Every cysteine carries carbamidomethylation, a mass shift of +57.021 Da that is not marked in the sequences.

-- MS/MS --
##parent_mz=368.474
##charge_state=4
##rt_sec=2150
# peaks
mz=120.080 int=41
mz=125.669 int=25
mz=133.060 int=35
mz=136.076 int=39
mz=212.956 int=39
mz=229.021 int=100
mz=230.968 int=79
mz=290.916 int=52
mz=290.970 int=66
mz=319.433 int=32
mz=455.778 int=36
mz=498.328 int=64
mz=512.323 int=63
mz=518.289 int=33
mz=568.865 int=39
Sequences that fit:
* KVARREIGILTTN (0.90)
Molecular formula: C63H115N21O19
Calculated mass: 1469.8678 Da
Share of listed intensity explained: 23%
Backbone bonds with an ion: 4 of 12
Neutral mass: 1469.867 Da
Order not fixed by the main ion series: K1-G8
Annotation: y1 = 133.060; b8^2 = 455.778; b9^2 = 512.323; b10^2 = 568.865

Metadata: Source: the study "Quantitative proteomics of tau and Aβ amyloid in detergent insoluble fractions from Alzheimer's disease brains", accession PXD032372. The sample originates from Homo sapiens. Recorded for this sample: material: frontal cortex; clinical group: Alzheimer's disease. The proteins underwent Lys-N digestion. The mass spectrometer used was Orbitrap Eclipse, with HCD as the fragmentation method.